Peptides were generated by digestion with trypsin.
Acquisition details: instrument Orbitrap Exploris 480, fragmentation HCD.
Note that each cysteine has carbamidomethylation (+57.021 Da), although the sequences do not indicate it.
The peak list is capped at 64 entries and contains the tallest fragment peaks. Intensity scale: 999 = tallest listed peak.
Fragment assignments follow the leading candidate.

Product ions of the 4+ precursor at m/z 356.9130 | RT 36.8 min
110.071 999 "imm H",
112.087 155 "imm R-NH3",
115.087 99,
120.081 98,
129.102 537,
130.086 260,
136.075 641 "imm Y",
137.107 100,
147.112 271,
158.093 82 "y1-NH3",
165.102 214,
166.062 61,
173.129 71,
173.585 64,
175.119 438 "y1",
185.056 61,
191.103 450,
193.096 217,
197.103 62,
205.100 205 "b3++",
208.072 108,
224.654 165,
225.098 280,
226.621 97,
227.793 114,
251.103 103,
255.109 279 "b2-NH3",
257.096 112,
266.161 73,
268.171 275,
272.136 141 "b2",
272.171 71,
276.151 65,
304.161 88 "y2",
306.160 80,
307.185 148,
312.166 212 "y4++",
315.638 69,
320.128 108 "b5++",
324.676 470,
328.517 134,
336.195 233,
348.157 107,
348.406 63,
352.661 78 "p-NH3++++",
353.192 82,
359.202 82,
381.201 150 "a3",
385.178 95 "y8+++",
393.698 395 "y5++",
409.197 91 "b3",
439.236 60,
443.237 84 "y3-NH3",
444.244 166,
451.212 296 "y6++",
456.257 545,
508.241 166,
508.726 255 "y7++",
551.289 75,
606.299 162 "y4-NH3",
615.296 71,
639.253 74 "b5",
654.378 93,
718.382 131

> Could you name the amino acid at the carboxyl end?
It is arginine (R).

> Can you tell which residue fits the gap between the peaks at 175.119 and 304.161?
Measured gap 129.042 versus residue mass 129.043: a match to glutamate (E).

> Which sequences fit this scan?
DRHDDYYRER - 99%

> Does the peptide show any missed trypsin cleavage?
missed=2; after R2 and R8.

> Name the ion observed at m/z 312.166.
The ion observed at m/z 312.166 is y4++. It represents the last 4 residues (YRER), charge 2+.

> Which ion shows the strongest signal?
m/z 110.071 represents imm H, namely the immonium ion of histidine.

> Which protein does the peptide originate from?
Cleavage and polyadenylation specificity factor subunit 6 (Cpsf6, Q6NVF9), residues 515 to 524.